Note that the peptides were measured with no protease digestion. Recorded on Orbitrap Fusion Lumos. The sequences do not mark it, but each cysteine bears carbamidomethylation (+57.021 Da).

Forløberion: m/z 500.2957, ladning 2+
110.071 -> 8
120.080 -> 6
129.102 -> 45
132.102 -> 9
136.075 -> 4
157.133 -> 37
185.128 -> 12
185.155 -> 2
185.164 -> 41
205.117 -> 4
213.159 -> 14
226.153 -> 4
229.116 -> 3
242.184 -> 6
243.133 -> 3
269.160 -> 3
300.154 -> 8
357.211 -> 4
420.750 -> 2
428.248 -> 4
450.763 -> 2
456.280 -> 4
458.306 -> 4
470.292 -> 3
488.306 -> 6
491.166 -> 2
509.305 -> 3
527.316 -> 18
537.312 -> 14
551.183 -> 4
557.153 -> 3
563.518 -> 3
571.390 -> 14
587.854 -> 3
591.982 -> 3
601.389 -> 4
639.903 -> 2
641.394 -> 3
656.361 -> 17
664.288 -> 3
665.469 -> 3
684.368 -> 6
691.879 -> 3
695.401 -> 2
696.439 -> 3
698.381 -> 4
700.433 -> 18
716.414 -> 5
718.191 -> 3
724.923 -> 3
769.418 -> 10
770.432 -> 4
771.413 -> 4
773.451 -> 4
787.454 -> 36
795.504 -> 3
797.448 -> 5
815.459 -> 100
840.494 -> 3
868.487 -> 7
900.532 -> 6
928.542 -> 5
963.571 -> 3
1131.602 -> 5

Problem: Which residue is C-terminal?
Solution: It is leucine or isoleucine (L/I).

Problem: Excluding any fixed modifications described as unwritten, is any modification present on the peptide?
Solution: No modifications to list.

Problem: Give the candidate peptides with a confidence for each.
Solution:
1) ALDELRAVI	very strong

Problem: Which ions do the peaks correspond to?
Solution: 132.10 -> y1, 157.13 -> a2, 185.13 -> b2, 213.16 -> y2-H2O, 229.12 -> int. LD, 243.13 -> int. EL, 300.15 -> b3, 458.31 -> y4, 571.39 -> y5, 698.38 -> b6, 700.43 -> y6, 769.42 -> b7, 797.45 -> y7-H2O, 815.46 -> y7, 840.49 -> a8, 868.49 -> b8, 928.54 -> y8

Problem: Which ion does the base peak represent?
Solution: Identity of m/z 815.459: y7 - the last 7 residues (DELRAVI), charge 1+.

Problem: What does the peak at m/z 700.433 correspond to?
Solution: The m/z 700.433 peak is y6, meaning the last 6 residues (ELRAVI), charge 1+.

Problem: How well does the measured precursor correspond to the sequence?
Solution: That is an error of +0.8 ppm, since the calculated m/z is 500.2953.

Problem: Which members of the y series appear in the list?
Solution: y1, y4, y5, y6, y7 and y8.